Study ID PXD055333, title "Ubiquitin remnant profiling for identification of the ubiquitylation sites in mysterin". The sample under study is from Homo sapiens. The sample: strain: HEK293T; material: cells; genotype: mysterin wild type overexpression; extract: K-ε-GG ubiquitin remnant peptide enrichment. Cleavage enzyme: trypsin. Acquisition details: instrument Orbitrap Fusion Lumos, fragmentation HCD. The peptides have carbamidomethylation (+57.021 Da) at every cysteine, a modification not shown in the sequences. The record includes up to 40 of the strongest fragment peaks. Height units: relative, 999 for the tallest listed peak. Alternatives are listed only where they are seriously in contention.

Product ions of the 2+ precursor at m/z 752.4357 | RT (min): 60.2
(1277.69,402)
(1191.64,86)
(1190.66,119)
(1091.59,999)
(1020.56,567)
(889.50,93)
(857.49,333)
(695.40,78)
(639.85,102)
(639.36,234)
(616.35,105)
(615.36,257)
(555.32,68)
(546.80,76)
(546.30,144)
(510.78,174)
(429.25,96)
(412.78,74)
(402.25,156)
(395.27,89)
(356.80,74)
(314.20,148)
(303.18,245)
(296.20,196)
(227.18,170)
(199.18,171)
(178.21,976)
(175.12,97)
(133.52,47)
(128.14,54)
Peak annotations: 1091.59 y9, 1020.56 y8, 1277.69 y11, 857.49 y7, 615.36 y6, 303.18 y3, 639.36 y11++, 296.20 b3-H2O, 510.78 y8++, 199.18 a2, 227.18 b2, 402.25 y4, 314.20 b3, 546.30 y9++, 1190.66 y10, 175.12 y1, 429.25 y7++, 395.27 b4-H2O
Proposed peptides: {"LLSVAYK(+114.04)NVVGAR": "99%"}
Molecular formula: C67H114N20O19; Monoisotopic mass: 1502.8569 Da; Share of listed intensity explained: 71%; Neutral mass: 1502.857 Da; Order not fixed by the main ion series: N8-V9, G11-A12